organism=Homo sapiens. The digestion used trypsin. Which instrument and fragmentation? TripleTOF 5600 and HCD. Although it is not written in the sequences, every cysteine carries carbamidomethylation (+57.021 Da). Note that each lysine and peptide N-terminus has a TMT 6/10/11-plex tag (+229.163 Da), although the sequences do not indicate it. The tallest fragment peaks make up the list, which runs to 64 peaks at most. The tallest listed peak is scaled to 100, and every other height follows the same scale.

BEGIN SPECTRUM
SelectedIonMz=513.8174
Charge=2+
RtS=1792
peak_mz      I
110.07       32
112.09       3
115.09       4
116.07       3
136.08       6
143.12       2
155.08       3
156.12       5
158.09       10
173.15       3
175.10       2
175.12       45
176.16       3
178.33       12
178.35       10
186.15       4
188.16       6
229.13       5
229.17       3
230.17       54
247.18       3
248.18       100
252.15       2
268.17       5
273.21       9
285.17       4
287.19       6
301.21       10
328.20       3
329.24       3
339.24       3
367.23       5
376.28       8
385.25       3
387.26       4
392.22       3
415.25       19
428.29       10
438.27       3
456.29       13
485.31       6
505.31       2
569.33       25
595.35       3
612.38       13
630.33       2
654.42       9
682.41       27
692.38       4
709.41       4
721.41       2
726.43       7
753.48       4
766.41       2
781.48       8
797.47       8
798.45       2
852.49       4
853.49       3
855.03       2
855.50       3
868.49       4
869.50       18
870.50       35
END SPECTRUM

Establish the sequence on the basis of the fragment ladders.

The precursor at m/z 513.8174, charge 2+, has a neutral mass of 1025.620 Da.

y-ion ladder, read starting at the C-terminus, from H2O plus a proton (19.018):
y1 175.12: +156.10 = R
y(n) 612.38: +437.26 = a gap of unknown composition
y(n) 726.43: +114.05 = N
Last y -> MH+ (whole peptide): 300.20 = A with the terminal +229.16

b ladder as read from the N-terminus, with a proton (1.007) as the base:
b1 301.21: +300.20 = A with the terminal +229.16
b2 415.25: +114.04 = N
b4 569.33: +154.08 = a mass that would fit G + P
b5 682.41: +113.08 = L/I
b6 781.48: +99.07 = V
Spacing between the final b ion and MH+ minus water: 227.14 = a mass that would fit A + R, or L/I + N, or Q + V

b 781.48 plus y 175.12 differs from the neutral mass plus two protons by 71.03 = A

So far the sequence reads AN(154.08 Da)LVAR, with masses in place of the unread parts. L = Leu or Ile.

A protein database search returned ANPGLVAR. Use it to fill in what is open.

154.08: PG, 154.074 by calculation
The whole peptide comes to 1025.618 Da, against 1025.620 measured.

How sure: almost certain
Peak annotations: 175.12 = y1 | 612.38 = y6 | 726.43 = y7 | 301.21 = b1 | 415.25 = b2 | 569.33 = b4 | 682.41 = b5 | 781.48 = b6 | 158.09 = y1-NH3 | 229.13 = y2-NH3 | 328.20 = y3-NH3 | 595.35 = y6-NH3 | 709.41 = y7-NH3 | 273.21 = a1 | 387.26 = a2 | 654.42 = a5 | 753.48 = a6 | 268.17 = int. PGL | 367.23 = int. PGLV | 438.27 = int. PGLVA | 112.09 = Imm-R-NH3 | 230.17 = intact tag